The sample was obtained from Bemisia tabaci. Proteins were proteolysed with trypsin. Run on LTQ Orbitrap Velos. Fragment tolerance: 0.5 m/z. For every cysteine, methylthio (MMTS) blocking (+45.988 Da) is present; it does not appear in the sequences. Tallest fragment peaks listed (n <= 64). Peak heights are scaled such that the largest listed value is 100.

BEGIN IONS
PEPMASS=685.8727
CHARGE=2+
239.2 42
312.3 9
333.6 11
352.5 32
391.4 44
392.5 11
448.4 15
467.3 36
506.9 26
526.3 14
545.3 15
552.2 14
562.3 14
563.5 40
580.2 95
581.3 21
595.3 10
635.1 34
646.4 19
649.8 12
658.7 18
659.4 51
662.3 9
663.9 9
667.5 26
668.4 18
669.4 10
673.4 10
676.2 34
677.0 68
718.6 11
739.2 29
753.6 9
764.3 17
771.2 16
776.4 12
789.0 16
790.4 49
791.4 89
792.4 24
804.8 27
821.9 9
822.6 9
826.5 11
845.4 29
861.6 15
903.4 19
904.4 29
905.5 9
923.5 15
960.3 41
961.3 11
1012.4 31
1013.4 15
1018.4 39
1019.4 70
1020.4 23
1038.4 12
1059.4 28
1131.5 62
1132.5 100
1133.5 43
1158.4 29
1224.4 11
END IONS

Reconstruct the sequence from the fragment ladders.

The 2+ precursor ion, m/z 685.8727, has neutral mass 1369.731 Da.

For the y series, read from the C-terminus and start from water plus a proton (19.018):
y 448.4: +429.4 = a stretch of undetermined residues
y 545.3: +96.9 = P
y 659.4: +114.1 = N
y 845.4: +186.0 = W
y 960.3: +114.9 = D
y 1059.4: +99.1 = V
y 1158.4: +99.0 = V
From the final y ion to the whole peptide (MH+): 212.3 = a gap consistent with D + P, or L/I + V

The b-ion series, read from the N-terminus, with a start of 1.007 (one proton):
b 312.3: +311.3 = a stretch of undetermined residues
b 526.3: +214.0 = a gap consistent with D + V, or L/I + T
b 826.5: +300.2 = a gap consistent with H + Y, or N + W
b 923.5: +97.0 = P
b 1038.4: +114.9 = D
b 1224.4: +186.0 = a gap consistent with W, or A + D, or E + G, or S + V
The last b ion falls 128.3 short of MH+ minus water, which corresponds to K/Q

These singly charged ions give only part of the sequence: [gap 212.3]VVDWNPD[gap 186.0](K/Q).

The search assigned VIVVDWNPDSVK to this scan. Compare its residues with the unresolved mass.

212.3: VI, 212.152 by calculation
186.0: SV, 186.100 by calculation
Whole peptide: calculated 1369.724 Da, measured 1369.731.

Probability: 98%
Assignments: 580.2 = y10^2+ | 677.0 = parent-H2O^2+ | 659.4 = y6 | 960.3 = y8 | 1158.4 = y10 | 845.4 = y7 | 1059.4 = y9 | 923.5 = b8 | 545.3 = y5 | 448.4 = y4 | 526.3 = b5 | 1038.4 = b9 | 1224.4 = b11 | 826.5 = b7 | 961.3 = y8 isotope | 312.3 = b3